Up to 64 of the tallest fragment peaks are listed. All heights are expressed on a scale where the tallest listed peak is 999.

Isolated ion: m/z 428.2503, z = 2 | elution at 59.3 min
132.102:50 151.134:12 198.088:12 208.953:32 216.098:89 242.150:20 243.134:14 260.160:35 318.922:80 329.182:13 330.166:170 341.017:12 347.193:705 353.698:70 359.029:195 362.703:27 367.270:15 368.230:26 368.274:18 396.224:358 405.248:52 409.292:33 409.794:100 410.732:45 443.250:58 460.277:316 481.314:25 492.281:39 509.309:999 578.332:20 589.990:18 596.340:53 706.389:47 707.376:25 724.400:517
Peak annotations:
ion	m/z
y1	132.10
y2	260.16
y3	347.19
y4	460.28
b4	396.22
b5	509.31
b6	596.34
b7	724.40
y2-H2O	242.15
y2-NH3	243.13
y3-H2O	329.18
y3-NH3	330.17
y4-NH3	443.25
b5-NH3	492.28
b6-H2O	578.33
b7-H2O	706.39
b7-NH3	707.38
a4	368.23
a5	481.31
internal SQ-H2O	198.09
internal SQ	216.10
Proposed sequence: PLANISQI
ID confidence: 0.70
Not ruled out: APNIISQL [0.20]
More than one sequence is compatible with the scan.
Neutral mass: 854.486 Da

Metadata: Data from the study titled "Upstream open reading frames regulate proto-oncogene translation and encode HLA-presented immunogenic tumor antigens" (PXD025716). Origin (species): Homo sapiens. Immunopeptidome study searching for HLA class I ligands derived from upstream open reading frames (uORFs) in malignant and benign tissues to find tumor-associated antigens. This deposit holds only benign CD34-enriched hematopoietic progenitor cells from five donors, each measured in 3 to 5 technical replicate injections. Conditions of this sample: material: CD34-enriched hematopoietic progenitor cells from mobilized blood; clinical group: benign (no hematological malignancy); extract: HLA class I peptides (W6/32 immunoaffinity); method: nano-LC-MS/MS, Orbitrap Fusion Lumos, CID, positive. No protease was added before measurement. Fragmentation = CID.